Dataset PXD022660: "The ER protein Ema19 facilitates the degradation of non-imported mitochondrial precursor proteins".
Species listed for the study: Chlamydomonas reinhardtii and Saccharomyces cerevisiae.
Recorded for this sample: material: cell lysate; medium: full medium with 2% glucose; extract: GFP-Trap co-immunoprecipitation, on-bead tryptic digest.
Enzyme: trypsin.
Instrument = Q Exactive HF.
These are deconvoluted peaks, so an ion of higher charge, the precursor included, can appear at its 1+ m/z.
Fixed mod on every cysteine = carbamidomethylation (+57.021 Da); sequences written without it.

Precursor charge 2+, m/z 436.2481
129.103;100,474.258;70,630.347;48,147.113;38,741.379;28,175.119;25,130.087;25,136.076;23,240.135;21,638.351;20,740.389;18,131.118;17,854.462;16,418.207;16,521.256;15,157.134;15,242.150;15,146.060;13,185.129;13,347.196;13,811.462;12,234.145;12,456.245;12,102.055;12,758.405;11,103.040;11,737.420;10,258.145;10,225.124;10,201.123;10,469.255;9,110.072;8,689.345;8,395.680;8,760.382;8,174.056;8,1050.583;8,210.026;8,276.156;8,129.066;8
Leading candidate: IQGVPTEK [99%]
Modified residues: none
Explained intensity: 55%
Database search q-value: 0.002
Protein: Uncharacterized protein YOL098C (YOL098C, Q12496)
Residues: 345-352
Species: Saccharomyces cerevisiae
Observed mass: 870.482 Da
Order taken from the database: G3-V4, P5-T6
Interpreted peaks:
129.103;100 "y1-H2O",474.258;70 "y4",630.347;48 "y6",147.113;38 "y1",741.379;28 "y7-NH3",175.119;25 "unassigned",130.087;25 "y1-NH3",136.076;23 "unassigned",240.135;21 "unassigned",638.351;20 "unassigned",740.389;18 "y7-H2O",131.118;17 "unassigned",854.462;16 "unassigned",418.207;16 "unassigned",521.256;15 "unassigned",157.134;15 "unassigned",242.150;15 "b2",146.060;13 "unassigned",185.129;13 "unassigned",347.196;13 "unassigned",811.462;12 "unassigned",234.145;12 "unassigned",456.245;12 "y4-H2O",102.055;12 "E immonium",758.405;11 "y7",103.040;11 "unassigned",737.420;10 "unassigned",258.145;10 "y2-H2O",225.124;10 "b2-NH3",201.123;10 "unassigned",469.255;9 "unassigned",110.072;8 "unassigned",689.345;8 "unassigned",395.680;8 "unassigned",760.382;8 "unassigned",174.056;8 "unassigned",1050.583;8 "unassigned",210.026;8 "unassigned",276.156;8 "y2",129.066;8 "unassigned"